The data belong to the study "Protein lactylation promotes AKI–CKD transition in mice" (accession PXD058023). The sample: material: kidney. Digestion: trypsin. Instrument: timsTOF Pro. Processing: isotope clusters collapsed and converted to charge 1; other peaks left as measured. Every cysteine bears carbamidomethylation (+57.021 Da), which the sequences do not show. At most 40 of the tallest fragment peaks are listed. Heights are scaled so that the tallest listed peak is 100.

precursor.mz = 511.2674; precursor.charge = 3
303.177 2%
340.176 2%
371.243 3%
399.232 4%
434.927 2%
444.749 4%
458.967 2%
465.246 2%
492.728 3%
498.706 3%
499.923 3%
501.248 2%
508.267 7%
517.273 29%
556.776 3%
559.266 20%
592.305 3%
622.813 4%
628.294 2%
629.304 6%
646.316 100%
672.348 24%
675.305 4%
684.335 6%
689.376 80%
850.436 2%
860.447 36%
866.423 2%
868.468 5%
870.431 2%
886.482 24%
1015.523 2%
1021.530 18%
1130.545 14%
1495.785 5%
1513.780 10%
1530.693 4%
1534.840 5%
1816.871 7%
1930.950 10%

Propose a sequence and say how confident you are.
RLECLK(+86.04)EDVQR, 0.90

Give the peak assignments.
303.177 = y2+ +QR, 517.273 = y4+ +DV, 646.316 = y5+ +E, 860.447 = y6+ +K(+86.04), 399.232 = b3+ +RLE, 559.266 = b4+ +C, 672.348 = b5+ +L, 886.482 = b6+ +K(+86.04), 1015.523 = b7+ +E, 508.267 = b7++, 1130.545 = b8+ +D, 868.468 = b6-H2O+, 556.776 = b8-H2O++, 371.243 = a3+

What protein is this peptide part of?
Cell division cycle 5-like protein (Cdc5l, Q6A068), residues 766 to 776.

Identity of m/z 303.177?
That's y2+ at m/z 303.177, in other words the last 2 residues (QR), charge 1+.

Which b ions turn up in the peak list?
b3, b4, b5, b6, b7 and b8.

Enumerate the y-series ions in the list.
y2, y4, y5 and y6.